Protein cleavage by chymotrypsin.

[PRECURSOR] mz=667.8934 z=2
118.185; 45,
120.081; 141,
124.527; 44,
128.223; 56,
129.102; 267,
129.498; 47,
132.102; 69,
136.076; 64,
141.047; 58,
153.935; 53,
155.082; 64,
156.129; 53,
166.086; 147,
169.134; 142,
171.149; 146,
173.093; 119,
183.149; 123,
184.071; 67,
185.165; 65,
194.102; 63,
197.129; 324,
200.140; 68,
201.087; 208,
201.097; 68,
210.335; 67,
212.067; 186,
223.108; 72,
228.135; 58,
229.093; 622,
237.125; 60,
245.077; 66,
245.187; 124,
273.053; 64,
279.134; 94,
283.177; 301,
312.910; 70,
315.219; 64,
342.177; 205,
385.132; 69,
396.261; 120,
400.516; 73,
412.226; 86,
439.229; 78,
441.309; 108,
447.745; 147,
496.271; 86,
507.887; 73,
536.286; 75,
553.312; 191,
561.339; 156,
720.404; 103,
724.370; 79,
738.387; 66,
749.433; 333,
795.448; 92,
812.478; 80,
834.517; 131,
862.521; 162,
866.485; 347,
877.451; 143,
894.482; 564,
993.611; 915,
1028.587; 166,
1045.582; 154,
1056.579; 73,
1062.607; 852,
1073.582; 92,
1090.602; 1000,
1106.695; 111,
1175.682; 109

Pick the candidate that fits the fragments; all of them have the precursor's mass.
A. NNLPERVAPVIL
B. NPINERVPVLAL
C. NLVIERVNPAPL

Result: A, NNLPERVAPVIL. The counts of b and y ions that match are 14 for A, 4 for B and 2 for C.

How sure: 0.99
Matched peaks: 132.102 is y1, 245.187 is y2, 441.309 is y4, 993.611 is y9, 1106.695 is y10, 229.093 is b2, 342.177 is b3, 439.229 is b4, 724.370 is b6, 412.226 is b7++, 894.482 is b8, 447.745 is b8++, 496.271 is b9++, 1090.602 is b10, 212.067 is b2-NH3, 877.451 is b8-NH3, 1073.582 is b10-NH3, 201.097 is a2, 866.485 is a8, 1062.607 is a10, 169.134 is int. PV-CO, 197.129 is int. PV, 200.140 is int. NL-CO, 228.135 is int. NL, 553.312 is int. PERVA